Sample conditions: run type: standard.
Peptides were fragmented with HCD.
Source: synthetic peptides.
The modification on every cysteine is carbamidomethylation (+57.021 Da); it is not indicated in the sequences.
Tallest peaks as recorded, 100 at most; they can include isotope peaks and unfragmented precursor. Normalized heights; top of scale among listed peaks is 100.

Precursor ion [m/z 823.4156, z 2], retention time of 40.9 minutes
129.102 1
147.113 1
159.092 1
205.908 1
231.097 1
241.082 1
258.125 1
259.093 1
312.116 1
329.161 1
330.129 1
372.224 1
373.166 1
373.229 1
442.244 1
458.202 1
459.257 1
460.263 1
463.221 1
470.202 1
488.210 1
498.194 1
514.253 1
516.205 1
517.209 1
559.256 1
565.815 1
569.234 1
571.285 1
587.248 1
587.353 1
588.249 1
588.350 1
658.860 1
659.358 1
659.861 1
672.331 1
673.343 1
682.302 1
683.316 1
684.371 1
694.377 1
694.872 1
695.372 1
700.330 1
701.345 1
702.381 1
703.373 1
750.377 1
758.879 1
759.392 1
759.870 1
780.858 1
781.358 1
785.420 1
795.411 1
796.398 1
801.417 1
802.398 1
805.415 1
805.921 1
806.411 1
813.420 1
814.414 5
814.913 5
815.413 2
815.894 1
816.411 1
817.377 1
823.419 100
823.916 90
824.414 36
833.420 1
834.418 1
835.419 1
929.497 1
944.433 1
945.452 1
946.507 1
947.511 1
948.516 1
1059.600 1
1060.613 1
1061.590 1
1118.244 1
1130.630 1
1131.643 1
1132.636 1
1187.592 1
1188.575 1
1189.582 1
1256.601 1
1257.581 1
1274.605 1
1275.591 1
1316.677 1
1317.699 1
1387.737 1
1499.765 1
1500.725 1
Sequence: EEAWALLMDKSPQK (prob. 0.99)
Precursor mass error: -0.9 ppm | Observed mass: 1644.817 Da | Order not fixed by the main ion series: P12-Q13
Peak identities:
* 147.11 = y1
* 372.22 = y3
* 459.26 = y4
* 587.35 = y5
* 702.38 = y6
* 833.42 = y7
* 946.51 = y8
* 1059.60 = y9
* 1130.63 = y10
* 565.82 = y10++
* 658.86 = y11++
* 1387.74 = y12
* 694.38 = y12++
* 259.09 = b2
* 330.13 = b3
* 516.21 = b4
* 587.25 = b5
* 700.33 = b6
* 813.42 = b7
* 1187.59 = b10
* 1274.61 = b11
* 750.38 = b13++
* 129.10 = y1-H2O
* 684.37 = y6-H2O
* 1499.77 = y13-NH3
* 241.08 = b2-H2O
* 312.12 = b3-H2O
* 498.19 = b4-H2O
* 569.23 = b5-H2O
* 795.41 = b7-H2O
* 1256.60 = b11-H2O
* 1257.58 = b11-NH3
* 231.10 = a2
* 559.26 = a5
* 785.42 = a7
* 814.41 = prec-H2O++
* 823.42 = prec++
* 258.13 = internal-AW
* 329.16 = internal-AWA
* 442.24 = internal-AWAL
* 458.20 = internal-EAWA
* 159.09 = imm(W)
* 373.23 = y3 13C
* 460.26 = y4 13C
* 517.21 = b4 13C
* 588.25 = b5 13C
* 659.36 = y11++ 13C
* 659.86 = y11++ 13C2
* 694.87 = y12++ 13C
* 695.37 = y12++ 13C2
* 814.91 = prec-H2O++ 13C
* 815.41 = prec-H2O++ 13C2
* 823.92 = prec++ 13C
* 824.41 = prec++ 13C2
* 834.42 = y7 13C
* 835.42 = y7 13C2
* 947.51 = y8 13C
* 948.52 = y8 13C2
* 1131.64 = y10 13C